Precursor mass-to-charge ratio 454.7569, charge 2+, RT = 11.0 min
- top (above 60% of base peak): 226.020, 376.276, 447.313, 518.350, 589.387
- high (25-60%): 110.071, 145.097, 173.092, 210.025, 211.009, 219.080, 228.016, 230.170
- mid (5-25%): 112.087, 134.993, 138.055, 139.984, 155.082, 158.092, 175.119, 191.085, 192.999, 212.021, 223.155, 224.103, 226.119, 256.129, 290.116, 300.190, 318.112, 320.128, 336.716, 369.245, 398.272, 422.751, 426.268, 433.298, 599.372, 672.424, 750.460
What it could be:
1. TAM(ox)AAAK(tmt) | 0.99
Theoretical neutral mass: 907.5000 Da
Bond coverage: 5 of 6
Protein's organism: Mus musculus
Order not fixed by the main ion series: T1-A2
Ions assigned: {"y1": 376.276, "y2": 447.313, "y3": 518.350, "y4": 589.387, "b2": 173.092, "b3": 320.128, "y5-CH4SO": 672.424, "b2-H2O": 155.082, "b3-CH4SO": 256.129, "a2": 145.097, "internal AM(ox)-CO": 191.085, "internal AM(ox)": 219.080, "internal AM(ox)A": 290.116, "cleaved tag": 230.170}

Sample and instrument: Species: Mus musculus. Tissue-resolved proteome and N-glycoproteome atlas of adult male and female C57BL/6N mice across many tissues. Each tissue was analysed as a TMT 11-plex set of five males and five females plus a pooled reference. Protease: trypsin. Instrument = Orbitrap Exploris 240; fragmentation = HCD.